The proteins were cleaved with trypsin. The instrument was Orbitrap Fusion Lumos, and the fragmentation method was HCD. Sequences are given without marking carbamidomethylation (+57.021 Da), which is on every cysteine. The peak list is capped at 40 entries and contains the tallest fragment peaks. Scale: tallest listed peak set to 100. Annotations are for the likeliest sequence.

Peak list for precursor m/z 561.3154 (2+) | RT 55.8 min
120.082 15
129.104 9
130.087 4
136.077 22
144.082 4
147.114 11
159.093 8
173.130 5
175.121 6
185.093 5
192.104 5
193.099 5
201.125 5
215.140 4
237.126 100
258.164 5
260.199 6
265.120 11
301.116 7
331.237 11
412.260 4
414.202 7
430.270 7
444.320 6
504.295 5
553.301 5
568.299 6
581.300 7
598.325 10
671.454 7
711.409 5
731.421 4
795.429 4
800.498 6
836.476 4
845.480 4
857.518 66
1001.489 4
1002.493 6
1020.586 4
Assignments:
129.104  y1-H2O+
130.087  y1-NH3+
136.077  imm(Y)
147.114  y1+
237.126  a2+
260.199  y2+
265.120  b2+
301.116  internal GEN
331.237  y3+
412.260  internal NLLA
414.202  internal GENL
444.320  y4+
671.454  y6+
800.498  y7+
857.518  y8+
1020.586  y9+
Top candidate: TYGENLLAIK (90%)
Precursor error: +3.0 ppm | Bonds covered: 8 of 9 | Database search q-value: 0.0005 | Observed mass: 1120.616 Da | Residues the ladder does not order: N5-L6